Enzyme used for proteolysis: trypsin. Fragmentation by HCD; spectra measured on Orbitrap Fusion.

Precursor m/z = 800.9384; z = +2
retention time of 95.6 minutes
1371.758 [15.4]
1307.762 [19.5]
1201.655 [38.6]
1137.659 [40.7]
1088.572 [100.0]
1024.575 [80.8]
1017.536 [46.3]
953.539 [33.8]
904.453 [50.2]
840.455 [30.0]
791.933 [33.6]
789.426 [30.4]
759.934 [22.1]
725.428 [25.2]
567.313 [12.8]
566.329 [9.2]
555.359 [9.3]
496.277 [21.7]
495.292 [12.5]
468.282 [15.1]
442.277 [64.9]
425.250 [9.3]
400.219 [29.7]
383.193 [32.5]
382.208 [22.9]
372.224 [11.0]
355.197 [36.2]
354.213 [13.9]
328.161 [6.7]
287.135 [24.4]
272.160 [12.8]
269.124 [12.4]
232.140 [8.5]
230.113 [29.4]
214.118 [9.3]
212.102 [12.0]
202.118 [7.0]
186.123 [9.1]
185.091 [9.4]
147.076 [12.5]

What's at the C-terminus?
R, arginine.

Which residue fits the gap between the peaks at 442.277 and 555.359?
They sit 113.082 apart, and that matches leucine or isoleucine (L/I) (residue mass 113.084).

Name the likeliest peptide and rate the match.
QTGLIAIDSM[Oxidation]IPIGR
Assignment confidence: 0.99

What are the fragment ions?
1088.572 [y10]; 1024.575 [y10-CH4SO]; 442.277 [y4]; 904.453 [y8]; 1017.536 [y9]; 1137.659 [y11-CH4SO]; 1201.655 [y11]; 953.539 [y9-CH4SO]; 791.933 [parent-H2O^2]; 383.193 [b4-NH3]; 789.426 [y7]; 840.455 [y8-CH4SO]; 400.219 [b4]; 230.113 [b2]; 725.428 [y7-CH4SO]; 287.135 [b3]; 382.208 [b4-H2O]; 496.277 [b5-NH3]; 1307.762 [y13-CH4SO]; 1371.758 [y13]; 567.313 [b6-NH3]; 272.160 [int(TGL)]; 495.292 [b5-H2O]; 269.124 [b3-H2O]; 212.102 [b2-H2O]; 372.224 [a4]; 425.250 [y4-NH3]; 555.359 [y5]; 566.329 [b6-H2O]; 232.140 [y2]; 202.118 [a2]

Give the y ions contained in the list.
y2, y4, y5, y7, y8, y9, y10, y11 and y13.

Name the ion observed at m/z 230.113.
m/z 230.113 is identified as b2, representing the first 2 residues (QT), charge 1+.